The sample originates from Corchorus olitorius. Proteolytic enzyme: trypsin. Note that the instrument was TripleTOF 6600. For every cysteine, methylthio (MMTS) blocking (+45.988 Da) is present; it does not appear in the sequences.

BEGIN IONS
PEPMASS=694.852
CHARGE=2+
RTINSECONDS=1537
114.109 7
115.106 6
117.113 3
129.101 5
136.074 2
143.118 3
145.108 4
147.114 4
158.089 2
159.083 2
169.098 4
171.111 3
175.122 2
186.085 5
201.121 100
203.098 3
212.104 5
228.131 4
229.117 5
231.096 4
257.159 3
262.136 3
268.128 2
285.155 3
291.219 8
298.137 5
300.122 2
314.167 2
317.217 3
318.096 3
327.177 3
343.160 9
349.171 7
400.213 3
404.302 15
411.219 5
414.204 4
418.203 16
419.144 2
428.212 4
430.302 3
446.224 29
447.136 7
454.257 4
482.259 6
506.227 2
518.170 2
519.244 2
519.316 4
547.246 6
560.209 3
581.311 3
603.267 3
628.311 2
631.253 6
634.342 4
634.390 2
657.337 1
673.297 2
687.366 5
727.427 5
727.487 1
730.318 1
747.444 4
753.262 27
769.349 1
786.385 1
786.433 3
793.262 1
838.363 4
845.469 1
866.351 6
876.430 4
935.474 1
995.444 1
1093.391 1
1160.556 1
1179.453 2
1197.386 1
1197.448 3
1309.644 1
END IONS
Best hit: DINAVCPAELAVK, probability 0.99
Mods: only the fixed ones
Explained intensity: 39%
Bond coverage: 8 of 12
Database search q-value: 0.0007
Protein: Thaumatin (COLO4_26902, A0A1R3HTK6)
Position in protein: 139-151
Stretches of unproven order: D1-I2, P7-E9, A11-V12
Annotated peaks: [(129.101, "y1-H2O"), (147.114, "y1"), (201.121, "a2"), (229.117, "b2"), (285.155, "internal NAV"), (298.137, "internal PAE"), (314.167, "internal AEL"), (317.217, "y3"), (318.096, "internal CPA"), (343.160, "b3"), (411.219, "internal PAEL"), (414.204, "b4"), (430.302, "y4"), (447.136, "internal CPAE"), (482.259, "internal PAELA"), (727.427, "y7"), (876.430, "y8"), (1160.556, "y11")]